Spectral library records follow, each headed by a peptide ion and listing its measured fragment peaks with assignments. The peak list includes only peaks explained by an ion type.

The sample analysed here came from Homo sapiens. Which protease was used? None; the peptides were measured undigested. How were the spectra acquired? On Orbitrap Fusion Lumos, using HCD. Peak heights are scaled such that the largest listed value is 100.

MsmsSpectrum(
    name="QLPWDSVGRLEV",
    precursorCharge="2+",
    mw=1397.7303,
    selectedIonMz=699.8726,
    mz=[159.091,159.113,187.107,214.155,215.140,224.139,225.123,229.118,242.150,243.134,256.144,284.139,322.176,339.204,399.166,486.198,511.758,516.314,570.295,573.336,579.301,672.407,690.866,759.437,874.463,1060.542,1135.592,1140.575,1141.577,1157.595],
    abundance=[2,2,2,40,2,13,3,3,13,2,12,13,2,2,14,3,2,2,4,13,42,5,8,29,45,23,2,2,2,100],
    annotation=["Imm-W","internal SV-28","internal SV","a2","internal LE-28","b2-18","b2-17","y2-18","b2","internal LE","internal PW-28","internal PW","b3-17","b3","internal PWD","internal PWDS","b9-17(2+)","y4","y10-18(2+)","y5","y10(2+)","y6","precursor-18(2+)","y7","y8","y9","b10-17","y10-17","y10-17+i","y10"]
)
Match probability: 0.99

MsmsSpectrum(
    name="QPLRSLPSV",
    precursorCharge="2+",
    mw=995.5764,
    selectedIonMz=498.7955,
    mz=[118.086,157.097,167.081,185.092,205.118,208.108,211.144,239.642,282.666,284.160,302.171,339.207,387.733,431.250,434.766,440.256,478.276,489.790,565.309,567.361,658.390,667.425,677.409,678.393,695.419,771.474,862.478,868.521,869.528],
    abundance=[6,3,2,11,4,5,2,2,4,4,30,3,4,5,2,17,5,100,17,2,4,2,6,57,5,8,14,2,2],
    annotation=["y1","internal PS-28","internal PS-18","internal PS","y2","b2-18","internal PL","b4-17(2+)","b5-18(2+)","y3-18","y3","b3","b7-18(2+)","b8-18(2+)","y8(2+)","b8(2+)","b4-17","precursor-18(2+)","b5-17","internal PLRSL","y6","a6","b6-18","b6-17","b6","y7","b8-17","y8","y8+i"]
)
Match probability: 0.99

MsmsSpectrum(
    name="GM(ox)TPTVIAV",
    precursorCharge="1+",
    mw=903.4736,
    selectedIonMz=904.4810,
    mz=[171.113,205.064,242.113,280.166,298.176,306.111,383.266,399.224,411.260,482.297,484.312,486.202,539.281,575.287,585.270,599.378,603.281,652.366,698.354,716.367,723.406,769.391],
    abundance=[7,21,8,47,65,26,32,18,41,23,8,19,13,7,100,25,17,17,65,14,12,13],
    annotation=["y2-18","b2","b3-64","internal PTV-18","internal PTV","b3","y4-18","internal TPTV","internal PTVI","internal PTVIA","y5-18","b5-18","b6-64","a6","b6-18","y6","b6","b7-64","b7-18","b7","b8-64","b8-18"]
)
Match probability: 0.99